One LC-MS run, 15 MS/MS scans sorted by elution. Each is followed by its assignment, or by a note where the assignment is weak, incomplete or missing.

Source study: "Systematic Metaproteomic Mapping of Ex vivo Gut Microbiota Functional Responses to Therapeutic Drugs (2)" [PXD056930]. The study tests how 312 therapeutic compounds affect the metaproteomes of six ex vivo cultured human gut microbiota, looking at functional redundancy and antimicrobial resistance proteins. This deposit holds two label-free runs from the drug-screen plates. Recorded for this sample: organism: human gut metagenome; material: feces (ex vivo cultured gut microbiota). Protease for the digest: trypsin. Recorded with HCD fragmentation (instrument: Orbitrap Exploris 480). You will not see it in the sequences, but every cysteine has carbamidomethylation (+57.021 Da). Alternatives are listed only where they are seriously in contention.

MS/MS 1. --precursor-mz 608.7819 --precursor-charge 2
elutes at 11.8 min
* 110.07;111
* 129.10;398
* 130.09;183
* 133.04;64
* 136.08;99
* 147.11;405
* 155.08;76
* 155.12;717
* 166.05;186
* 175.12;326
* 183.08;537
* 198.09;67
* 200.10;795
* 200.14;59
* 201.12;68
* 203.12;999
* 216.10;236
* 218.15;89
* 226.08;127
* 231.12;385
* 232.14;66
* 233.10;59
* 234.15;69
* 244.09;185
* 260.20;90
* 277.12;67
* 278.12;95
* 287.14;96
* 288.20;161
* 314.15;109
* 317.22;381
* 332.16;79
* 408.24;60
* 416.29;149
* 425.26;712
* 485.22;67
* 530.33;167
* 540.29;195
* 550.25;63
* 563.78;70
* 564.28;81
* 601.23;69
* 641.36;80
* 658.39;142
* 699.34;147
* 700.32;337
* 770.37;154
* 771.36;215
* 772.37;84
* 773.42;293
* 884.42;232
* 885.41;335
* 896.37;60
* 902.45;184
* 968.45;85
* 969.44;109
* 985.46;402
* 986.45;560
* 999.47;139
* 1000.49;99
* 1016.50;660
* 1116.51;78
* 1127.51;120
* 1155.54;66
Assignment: VMTNACN(+0.98)HLR
Estimated confidence: 98%
What each peak is: 203.12 a2 | 425.26 y3 | 986.45 y8 | 231.12 b2 | 700.32 y5 | 885.41 y7 | 175.12 y1 | 771.36 y6 | 540.29 y4 | 288.20 y2 | 110.07 Imm-H | 287.14 internal TNA | 332.16 b3 | 133.04 Imm-C(cam) | 550.25 y9-H2O²⁺ | 408.24 y3-NH3

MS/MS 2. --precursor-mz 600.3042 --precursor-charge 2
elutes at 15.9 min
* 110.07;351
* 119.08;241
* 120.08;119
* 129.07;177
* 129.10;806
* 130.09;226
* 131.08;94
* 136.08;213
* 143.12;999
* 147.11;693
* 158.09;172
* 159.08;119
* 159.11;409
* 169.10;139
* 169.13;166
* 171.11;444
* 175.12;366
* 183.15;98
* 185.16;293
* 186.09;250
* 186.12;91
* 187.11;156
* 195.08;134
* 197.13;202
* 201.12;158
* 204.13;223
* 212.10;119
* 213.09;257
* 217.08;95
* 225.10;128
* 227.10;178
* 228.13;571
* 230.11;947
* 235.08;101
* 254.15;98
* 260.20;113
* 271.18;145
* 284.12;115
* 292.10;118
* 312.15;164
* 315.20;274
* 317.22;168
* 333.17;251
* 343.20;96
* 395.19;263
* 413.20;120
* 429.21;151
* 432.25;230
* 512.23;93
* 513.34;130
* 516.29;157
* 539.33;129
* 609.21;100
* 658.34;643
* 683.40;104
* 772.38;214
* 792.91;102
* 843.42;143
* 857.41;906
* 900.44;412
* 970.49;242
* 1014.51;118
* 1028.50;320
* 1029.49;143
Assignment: GLGAGANPEVGEK picked at isotope +1
Estimated confidence: 98%
What each peak is: 143.12 a2 | 129.10 y1-H2O | 147.11 y1 | 658.34 y6 | 228.13 b3 | 171.11 b2 | 900.44 y9 | 1028.50 y11 | 333.17 y3 | 186.09 internal GAG | 432.25 y4 | 130.09 y1-NH3 | 772.38 y7 | 843.42 y8 | 512.23 internal PEVGE

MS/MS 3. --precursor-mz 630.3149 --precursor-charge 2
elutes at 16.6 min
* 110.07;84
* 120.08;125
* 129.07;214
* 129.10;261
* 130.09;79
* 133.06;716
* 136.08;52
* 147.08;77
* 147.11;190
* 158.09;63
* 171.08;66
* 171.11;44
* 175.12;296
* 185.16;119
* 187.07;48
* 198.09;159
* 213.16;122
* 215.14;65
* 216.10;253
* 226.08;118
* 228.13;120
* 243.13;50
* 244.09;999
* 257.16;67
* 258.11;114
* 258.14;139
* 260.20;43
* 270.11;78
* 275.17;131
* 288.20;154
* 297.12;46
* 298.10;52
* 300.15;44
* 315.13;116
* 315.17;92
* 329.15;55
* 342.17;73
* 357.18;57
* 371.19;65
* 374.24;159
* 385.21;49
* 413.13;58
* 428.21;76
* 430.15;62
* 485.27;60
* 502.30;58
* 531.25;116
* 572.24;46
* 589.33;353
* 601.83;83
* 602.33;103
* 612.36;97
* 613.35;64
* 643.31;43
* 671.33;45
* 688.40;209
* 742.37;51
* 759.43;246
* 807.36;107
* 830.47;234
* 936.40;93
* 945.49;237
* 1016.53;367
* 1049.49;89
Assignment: N(+0.98)QADAAVSQVQK
Estimated confidence: 80%
Other contenders: NQ(+0.98)ADAAVSQVQK, 15%
What each peak is (top candidate): 244.09 b2 | 1016.53 y10 | 589.33 y5 | 129.10 y1-H2O | 216.10 a2 | 759.43 y7 | 945.49 y9 | 830.47 y8 | 688.40 y6 | 147.11 y1 | 374.24 y3 | 258.14 y2-NH3 | 275.17 y2 | 228.13 internal QV | 226.08 b2-H2O | 315.13 b3 | 258.11 internal ADA | 315.17 internal VSQ | 130.09 y1-NH3 | 257.16 y2-H2O | 485.27 y4-NH3 | 413.13 b4-NH3 | 502.30 y4 | 357.18 internal DAAV | 329.15 internal ADAA | 298.10 b3-NH3 | 187.07 internal AD | 297.12 b3-H2O | 171.11 internal AV

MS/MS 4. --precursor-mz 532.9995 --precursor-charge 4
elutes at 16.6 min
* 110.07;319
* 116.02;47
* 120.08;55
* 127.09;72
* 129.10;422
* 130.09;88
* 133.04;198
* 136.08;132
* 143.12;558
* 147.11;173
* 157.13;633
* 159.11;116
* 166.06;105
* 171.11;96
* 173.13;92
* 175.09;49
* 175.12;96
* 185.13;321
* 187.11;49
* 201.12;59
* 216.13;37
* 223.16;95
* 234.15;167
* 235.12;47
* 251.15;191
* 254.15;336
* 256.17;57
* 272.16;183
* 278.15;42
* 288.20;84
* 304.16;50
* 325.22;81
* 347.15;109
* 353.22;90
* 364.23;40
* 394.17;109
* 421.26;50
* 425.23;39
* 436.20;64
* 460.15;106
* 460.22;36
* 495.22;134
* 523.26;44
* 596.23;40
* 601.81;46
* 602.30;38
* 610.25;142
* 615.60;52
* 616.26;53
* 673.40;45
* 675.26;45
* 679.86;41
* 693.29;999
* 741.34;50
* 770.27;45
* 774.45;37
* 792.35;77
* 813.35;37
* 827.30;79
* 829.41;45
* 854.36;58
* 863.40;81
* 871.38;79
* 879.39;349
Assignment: GIIHINKEHCVGCDTCSK picked at isotope +1
Estimated confidence: 99%
What each peak is: 143.12 a2 | 129.10 y1-H2O | 110.07 Imm-H | 133.04 Imm-C(cam) | 147.11 y1 | 234.15 y2 | 610.25 y5 | 495.22 y4 | 394.17 y3 | 171.11 b2 | 130.09 y1-NH3 | 827.30 y7 | 854.36 y14²⁺ | 615.60 y15³⁺ | 421.26 b4 | 601.81 b10²⁺ | 770.27 y6 | 679.86 b12²⁺ | 364.23 internal IIH | 216.13 y2-H2O

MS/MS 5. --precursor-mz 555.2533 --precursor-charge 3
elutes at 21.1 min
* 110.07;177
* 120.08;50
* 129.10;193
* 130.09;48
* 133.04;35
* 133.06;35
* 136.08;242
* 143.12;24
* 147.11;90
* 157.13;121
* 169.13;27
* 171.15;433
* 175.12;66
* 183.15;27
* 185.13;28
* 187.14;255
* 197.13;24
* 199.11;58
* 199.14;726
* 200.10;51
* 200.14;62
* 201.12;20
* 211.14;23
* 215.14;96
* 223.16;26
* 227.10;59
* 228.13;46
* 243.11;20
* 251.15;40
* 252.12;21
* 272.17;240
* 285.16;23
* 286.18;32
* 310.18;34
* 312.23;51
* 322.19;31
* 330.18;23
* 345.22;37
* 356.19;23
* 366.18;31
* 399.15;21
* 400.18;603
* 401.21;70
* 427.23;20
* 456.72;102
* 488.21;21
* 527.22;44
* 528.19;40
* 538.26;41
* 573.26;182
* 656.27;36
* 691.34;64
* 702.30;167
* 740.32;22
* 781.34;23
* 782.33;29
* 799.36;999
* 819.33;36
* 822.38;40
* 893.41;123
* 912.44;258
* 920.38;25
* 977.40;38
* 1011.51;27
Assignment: ALHLDHGTYEGCYK
Estimated confidence: 90%
What each peak is: 136.08 Imm-Y | 129.10 y1-H2O | 110.07 Imm-H | 157.13 a2 | 147.11 y1 | 130.09 y1-NH3 | 977.40 y8 | 819.33 y6 | 656.27 y5 | 133.04 Imm-C(cam) | 310.18 y2 | 322.19 b3 | 185.13 b2 | 920.38 y7 | 740.32 y12²⁺

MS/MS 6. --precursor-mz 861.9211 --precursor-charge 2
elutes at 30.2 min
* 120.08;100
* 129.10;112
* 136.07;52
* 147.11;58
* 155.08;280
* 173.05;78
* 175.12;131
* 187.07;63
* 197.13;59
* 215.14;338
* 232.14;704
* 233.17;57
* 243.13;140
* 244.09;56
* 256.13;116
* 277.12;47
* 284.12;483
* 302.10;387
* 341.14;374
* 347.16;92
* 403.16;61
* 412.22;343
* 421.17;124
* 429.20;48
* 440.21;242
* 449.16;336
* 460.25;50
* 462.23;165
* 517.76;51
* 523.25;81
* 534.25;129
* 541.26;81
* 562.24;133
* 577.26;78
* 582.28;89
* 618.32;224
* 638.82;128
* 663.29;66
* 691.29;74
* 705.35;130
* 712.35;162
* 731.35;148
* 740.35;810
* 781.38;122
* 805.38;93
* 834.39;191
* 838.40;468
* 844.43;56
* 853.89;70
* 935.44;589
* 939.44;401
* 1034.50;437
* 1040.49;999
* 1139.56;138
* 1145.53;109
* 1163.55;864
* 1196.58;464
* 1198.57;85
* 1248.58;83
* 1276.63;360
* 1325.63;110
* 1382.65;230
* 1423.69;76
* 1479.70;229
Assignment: ELPGEGVTTGYGTIDGR picked at isotope +1
Estimated confidence: 99%
What each peak is: 1040.49 y10 | 740.35 y15²⁺ | 232.14 y2 | 284.12 internal PGE | 838.40 y8 | 1196.58 y12 | 939.44 y9 | 341.14 internal PGEG | 215.14 a2 | 155.08 internal PG | 440.21 internal PGEGV | 1382.65 y14 | 1479.70 y15 | 618.32 y6 | 731.35 y15-H2O²⁺ | 243.13 b2 | 1139.56 y11 | 175.12 y1 | 781.38 y7 | 1325.63 y13 | 347.16 y3 | 541.26 internal PGEGVT | 173.05 internal DG | 187.07 internal GE | 244.09 internal GEG | 136.07 Imm-Y | 460.25 y4

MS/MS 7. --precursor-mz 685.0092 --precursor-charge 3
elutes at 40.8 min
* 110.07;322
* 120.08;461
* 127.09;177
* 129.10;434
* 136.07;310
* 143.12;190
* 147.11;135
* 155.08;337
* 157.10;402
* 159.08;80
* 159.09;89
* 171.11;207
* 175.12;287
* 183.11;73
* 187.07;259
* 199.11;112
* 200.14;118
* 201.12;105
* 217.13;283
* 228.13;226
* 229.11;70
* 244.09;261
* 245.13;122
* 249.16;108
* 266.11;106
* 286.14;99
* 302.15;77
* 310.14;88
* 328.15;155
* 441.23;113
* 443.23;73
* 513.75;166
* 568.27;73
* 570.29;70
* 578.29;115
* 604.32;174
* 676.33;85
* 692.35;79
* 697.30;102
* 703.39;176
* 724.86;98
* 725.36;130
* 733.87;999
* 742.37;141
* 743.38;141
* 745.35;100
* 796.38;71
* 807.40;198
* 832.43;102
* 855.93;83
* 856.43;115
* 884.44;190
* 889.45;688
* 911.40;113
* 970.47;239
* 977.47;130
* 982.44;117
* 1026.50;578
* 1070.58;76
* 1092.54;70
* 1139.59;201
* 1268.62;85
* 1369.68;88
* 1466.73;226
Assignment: RVDLEELDVADVEYETR picked at isotope +2
Estimated confidence: 99%
What each peak is: 120.08 b2-NH3²⁺ | 136.07 Imm-Y | 175.12 y1 | 970.47 b8 | 742.37 b6 | 982.44 y8 | 911.40 y7 | 697.30 y5 | 568.27 y4 | 796.38 y6

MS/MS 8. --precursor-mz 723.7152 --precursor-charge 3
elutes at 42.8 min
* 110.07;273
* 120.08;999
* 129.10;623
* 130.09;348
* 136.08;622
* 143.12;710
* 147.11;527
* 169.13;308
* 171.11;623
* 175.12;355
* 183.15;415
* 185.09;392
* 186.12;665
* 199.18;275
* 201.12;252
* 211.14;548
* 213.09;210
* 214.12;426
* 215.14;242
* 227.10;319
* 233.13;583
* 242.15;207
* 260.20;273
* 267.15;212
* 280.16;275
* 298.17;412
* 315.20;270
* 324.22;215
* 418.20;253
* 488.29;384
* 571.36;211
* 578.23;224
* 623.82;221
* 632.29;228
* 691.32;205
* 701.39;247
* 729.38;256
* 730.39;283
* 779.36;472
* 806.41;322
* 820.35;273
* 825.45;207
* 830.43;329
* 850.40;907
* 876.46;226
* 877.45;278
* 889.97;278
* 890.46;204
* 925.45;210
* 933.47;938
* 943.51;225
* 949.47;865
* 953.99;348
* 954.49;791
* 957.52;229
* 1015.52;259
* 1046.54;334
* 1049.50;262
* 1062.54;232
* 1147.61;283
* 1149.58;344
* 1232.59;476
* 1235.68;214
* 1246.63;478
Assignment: AGLNEINLPELQAGSSIM(+15.99)PAK
Estimated confidence: 80%
Other contenders: something else, 20%
What each peak is: 129.10 y1-H2O | 147.11 y1 | 298.17 y3-NH3 | 130.09 y1-NH3 | 806.41 y8 | 1147.61 b11-NH3 | 877.45 y9 | 315.20 y3 | 729.38 y14²⁺ | 201.12 y2-NH3 | 242.15 b3 | 825.45 b8

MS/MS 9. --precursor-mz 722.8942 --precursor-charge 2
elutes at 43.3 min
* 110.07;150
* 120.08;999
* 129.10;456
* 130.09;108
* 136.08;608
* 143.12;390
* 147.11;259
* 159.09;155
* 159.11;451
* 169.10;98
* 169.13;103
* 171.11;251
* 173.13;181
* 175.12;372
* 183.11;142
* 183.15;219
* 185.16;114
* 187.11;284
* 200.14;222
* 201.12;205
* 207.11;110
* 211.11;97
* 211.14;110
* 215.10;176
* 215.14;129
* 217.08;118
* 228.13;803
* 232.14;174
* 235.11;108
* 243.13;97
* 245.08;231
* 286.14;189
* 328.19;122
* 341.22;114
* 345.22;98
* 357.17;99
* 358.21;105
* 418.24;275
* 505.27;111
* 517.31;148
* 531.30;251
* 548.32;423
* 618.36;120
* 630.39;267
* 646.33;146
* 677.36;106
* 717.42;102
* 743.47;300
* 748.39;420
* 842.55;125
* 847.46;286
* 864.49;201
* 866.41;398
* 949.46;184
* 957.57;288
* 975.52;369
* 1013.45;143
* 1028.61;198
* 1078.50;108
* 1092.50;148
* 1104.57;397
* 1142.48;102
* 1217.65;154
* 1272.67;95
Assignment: GLDEADVILVGVSR picked at isotope +2
Estimated confidence: 90%
What each peak is: 143.12 a2 | 175.12 y1 | 743.47 y7 | 957.57 y9 | 418.24 y4 | 630.39 y6 | 171.11 b2 | 1028.61 y10 | 286.14 b3 | 517.31 y5 | 842.55 y8 | 1272.67 y12

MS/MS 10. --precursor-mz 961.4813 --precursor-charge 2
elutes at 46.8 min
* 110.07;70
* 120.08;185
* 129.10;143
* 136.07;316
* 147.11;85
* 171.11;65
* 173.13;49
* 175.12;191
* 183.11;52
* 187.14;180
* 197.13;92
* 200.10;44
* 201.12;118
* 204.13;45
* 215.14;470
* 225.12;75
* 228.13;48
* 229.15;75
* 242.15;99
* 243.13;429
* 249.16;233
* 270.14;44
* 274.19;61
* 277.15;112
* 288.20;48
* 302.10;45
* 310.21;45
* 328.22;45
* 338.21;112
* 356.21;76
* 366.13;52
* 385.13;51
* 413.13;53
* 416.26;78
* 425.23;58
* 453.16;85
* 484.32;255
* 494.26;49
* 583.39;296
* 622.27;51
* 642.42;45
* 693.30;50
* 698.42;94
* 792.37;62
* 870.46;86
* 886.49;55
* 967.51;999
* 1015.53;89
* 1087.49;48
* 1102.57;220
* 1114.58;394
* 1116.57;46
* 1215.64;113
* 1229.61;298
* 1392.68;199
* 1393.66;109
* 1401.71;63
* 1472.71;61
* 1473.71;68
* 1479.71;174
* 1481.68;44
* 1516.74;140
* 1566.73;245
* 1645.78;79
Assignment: YLEN(+0.98)GELSEEDIIAGLR
Estimated confidence: 85%
Other contenders: something else, 15%
What each peak is: 136.07 Imm-Y | 249.16 a2 | 1102.57 y10 | 175.12 y1 | 1516.74 y14 | 1215.64 y11 | 277.15 b2 | 242.15 internal IAG | 1015.53 y9 | 1645.78 y15 | 416.26 y4 | 1401.71 y13 | 886.49 y8 | 288.20 y2 | 302.10 internal EN(+0.98)G | 642.42 y6

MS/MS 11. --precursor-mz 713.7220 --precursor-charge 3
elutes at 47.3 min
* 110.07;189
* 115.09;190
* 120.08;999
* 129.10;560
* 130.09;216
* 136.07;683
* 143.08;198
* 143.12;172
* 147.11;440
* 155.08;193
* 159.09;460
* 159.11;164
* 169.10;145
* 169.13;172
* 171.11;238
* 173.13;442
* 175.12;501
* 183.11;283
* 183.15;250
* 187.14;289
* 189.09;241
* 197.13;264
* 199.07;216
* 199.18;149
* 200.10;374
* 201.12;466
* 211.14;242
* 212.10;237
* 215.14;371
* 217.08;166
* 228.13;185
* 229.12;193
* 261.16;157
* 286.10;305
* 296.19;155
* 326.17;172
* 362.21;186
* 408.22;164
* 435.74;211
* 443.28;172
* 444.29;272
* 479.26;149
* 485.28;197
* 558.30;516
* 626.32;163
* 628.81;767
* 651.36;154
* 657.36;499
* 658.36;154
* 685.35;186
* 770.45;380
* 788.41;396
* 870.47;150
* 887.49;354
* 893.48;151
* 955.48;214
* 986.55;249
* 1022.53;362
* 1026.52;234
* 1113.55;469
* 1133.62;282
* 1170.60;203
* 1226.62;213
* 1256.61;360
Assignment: AAGAQIGGYTLFVVGEGIEKR picked at isotope +3
Estimated confidence: 90%
What each peak is: 120.08 Imm-F | 136.07 Imm-Y | 175.12 y1 | 788.41 y7 | 200.10 b3 | 887.49 y8 | 1133.62 y10 | 986.55 y9 | 435.74 y8-NH3²⁺ | 143.08 b2 | 485.28 y9-NH3²⁺ | 115.09 a2 | 362.21 internal TLF | 228.13 internal IGG | 626.32 b8 | 870.47 y8-NH3

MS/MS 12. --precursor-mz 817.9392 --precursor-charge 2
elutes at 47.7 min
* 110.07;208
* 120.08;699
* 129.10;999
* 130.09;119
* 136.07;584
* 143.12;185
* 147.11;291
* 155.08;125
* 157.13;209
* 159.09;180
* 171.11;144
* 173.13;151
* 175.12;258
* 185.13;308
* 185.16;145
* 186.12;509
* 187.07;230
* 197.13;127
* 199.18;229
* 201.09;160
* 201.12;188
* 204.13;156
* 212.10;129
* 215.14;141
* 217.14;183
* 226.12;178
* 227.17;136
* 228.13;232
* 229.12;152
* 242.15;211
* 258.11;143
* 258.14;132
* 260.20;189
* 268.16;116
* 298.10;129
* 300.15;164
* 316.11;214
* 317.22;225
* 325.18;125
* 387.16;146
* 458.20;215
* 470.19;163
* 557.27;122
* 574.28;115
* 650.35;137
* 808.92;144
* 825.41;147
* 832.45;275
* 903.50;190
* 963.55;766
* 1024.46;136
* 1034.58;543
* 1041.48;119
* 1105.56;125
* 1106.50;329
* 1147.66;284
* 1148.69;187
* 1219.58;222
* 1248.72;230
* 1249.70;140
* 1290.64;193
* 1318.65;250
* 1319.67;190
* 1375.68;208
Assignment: EGEATLAPSLDLVGKI + a sodium ion in place of a proton (+21.982 Da) (site open)
Estimated confidence: 90%
What each peak is: 963.55 y9 | 1034.58 y10 | 1106.50 b11 | 1147.66 y11 | 1318.65 b13 | 187.07 b2 | 1248.72 y12 | 317.22 y3 | 1219.58 b12 | 316.11 b3 | 1375.68 b14 | 260.20 y2 | 470.19 b5-H2O | 387.16 b4 | 808.92 precursor-H2O²⁺ | 258.11 internal GEA | 298.10 b3-H2O

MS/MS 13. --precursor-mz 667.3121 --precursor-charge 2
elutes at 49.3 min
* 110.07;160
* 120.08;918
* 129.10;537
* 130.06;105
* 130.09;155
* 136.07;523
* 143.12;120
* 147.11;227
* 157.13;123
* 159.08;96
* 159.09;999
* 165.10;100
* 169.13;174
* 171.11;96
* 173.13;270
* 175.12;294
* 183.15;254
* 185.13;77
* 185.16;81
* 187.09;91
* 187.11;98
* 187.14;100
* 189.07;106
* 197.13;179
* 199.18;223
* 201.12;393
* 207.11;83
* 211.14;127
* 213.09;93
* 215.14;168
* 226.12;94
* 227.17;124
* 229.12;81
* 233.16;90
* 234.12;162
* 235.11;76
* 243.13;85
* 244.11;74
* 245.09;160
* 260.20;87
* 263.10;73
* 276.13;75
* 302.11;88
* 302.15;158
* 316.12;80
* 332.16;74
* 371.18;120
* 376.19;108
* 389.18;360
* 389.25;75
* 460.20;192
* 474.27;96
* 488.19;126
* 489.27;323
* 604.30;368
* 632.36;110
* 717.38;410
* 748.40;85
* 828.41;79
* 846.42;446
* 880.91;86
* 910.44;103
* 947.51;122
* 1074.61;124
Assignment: FN(-17.03)GWELDINSR
Estimated confidence: 70%
Other contenders: something else, 30%
What each peak is: 159.09 Imm-W | 120.08 Imm-F | 846.42 y7 | 717.38 y6 | 604.30 y5 | 489.27 y4 | 175.12 y1 | 460.20 a4 | 245.09 b2 | 488.19 b4 | 376.19 y3 | 302.11 b3 | 828.41 y7-H2O

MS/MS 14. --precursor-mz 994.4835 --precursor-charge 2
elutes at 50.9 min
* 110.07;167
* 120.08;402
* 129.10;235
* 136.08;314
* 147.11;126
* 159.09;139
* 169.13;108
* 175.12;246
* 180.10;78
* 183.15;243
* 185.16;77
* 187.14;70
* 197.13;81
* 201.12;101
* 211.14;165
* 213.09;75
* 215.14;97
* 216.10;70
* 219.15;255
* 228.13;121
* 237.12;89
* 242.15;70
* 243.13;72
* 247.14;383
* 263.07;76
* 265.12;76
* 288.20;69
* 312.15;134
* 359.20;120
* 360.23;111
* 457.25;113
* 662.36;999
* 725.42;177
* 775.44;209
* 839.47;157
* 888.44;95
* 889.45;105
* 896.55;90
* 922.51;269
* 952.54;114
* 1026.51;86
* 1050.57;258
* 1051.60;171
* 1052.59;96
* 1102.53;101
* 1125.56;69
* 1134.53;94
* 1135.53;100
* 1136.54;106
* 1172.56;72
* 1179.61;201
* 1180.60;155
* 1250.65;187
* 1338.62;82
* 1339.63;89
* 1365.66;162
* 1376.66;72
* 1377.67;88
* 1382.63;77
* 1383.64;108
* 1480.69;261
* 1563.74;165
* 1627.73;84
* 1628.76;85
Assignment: VFIM(+15.99)DDAEQFLPNYLR picked at isotope +1
Estimated confidence: 99%
What each peak is: 662.36 y5 | 120.08 Imm-F | 247.14 b2 | 136.08 Imm-Y | 922.51 y7 | 1480.69 y12 | 1050.57 y8 | 219.15 a2 | 175.12 y1 | 183.15 internal LP-CO | 775.44 y6 | 1179.61 y9 | 1250.65 y10 | 211.14 internal LP | 1563.74 y13-CH4SO | 1365.66 y11 | 360.23 b3 | 1627.73 y13 | 263.07 internal M(+15.99)D | 288.20 y2

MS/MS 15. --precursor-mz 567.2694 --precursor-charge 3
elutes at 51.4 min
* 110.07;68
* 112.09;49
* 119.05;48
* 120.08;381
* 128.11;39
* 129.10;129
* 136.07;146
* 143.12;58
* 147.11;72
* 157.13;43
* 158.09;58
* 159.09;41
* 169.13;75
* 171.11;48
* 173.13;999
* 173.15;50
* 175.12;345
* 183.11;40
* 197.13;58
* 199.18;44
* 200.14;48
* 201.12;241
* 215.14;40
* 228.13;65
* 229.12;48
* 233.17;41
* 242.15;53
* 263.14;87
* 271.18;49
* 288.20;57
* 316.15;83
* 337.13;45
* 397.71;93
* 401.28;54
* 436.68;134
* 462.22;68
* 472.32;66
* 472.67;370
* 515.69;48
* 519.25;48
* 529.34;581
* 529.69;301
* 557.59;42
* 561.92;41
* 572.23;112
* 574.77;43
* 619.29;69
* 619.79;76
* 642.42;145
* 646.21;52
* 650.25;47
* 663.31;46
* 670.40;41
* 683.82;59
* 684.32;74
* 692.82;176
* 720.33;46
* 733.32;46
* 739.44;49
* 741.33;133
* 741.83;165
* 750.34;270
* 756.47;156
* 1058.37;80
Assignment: SLDFAEAGDNIGALLR + a calcium ion in place of two protons (+37.947 Da) (site open)
Estimated confidence: 90%
What each peak is: 173.13 a2 | 529.34 y5 | 120.08 Imm-F | 175.12 y1 | 750.34 y14²⁺ | 201.12 b2 | 692.82 y13²⁺ | 741.83 y14-NH3²⁺ | 756.47 y7 | 642.42 y6 | 741.33 y14-H2O²⁺ | 316.15 b3 | 1058.37 b10 | 619.79 y12²⁺ iso1 | 684.32 y13-H2O²⁺ iso1 | 619.29 y12²⁺ | 462.22 y13³⁺ | 472.32 y4 | 228.13 internal NI | 683.82 y13-H2O²⁺ | 143.12 internal IG-CO | 158.09 y1-NH3 | 288.20 y2 | 401.28 y3 | 242.15 internal IGA | 112.09 Imm-R-NH3 | 271.18 y2-NH3 | 739.44 y7-NH3 | 229.12 internal LD | 200.14 internal NI-CO | 171.11 internal IG | 519.25 y10²⁺ | 574.77 y11-H2O²⁺ | 183.11 b2-H2O